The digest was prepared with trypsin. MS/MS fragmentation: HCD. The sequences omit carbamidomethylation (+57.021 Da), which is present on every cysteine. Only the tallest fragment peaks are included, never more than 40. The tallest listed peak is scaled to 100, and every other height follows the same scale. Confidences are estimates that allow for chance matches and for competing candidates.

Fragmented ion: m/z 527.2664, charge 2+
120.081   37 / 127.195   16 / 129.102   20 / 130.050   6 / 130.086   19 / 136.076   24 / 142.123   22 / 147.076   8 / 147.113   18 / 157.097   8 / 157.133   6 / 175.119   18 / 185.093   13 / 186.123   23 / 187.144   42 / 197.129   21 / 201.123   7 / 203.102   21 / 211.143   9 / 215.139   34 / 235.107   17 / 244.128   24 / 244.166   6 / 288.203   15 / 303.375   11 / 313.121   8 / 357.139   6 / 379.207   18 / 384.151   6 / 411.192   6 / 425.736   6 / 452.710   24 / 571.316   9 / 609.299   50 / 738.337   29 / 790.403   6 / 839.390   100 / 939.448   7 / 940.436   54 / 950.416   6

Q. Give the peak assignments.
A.
y1	175.119
y3	379.207
y5	609.299
y6	738.337
y7	839.390
y8	940.436
b2	215.139
y7-18^2	411.192
b2-18	197.129
a2	187.144
int(TT-18)	185.093
int(TT)	203.102
imm F	120.081

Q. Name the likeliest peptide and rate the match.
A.
1. ITTETEFGR (confident)

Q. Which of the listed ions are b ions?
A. b2.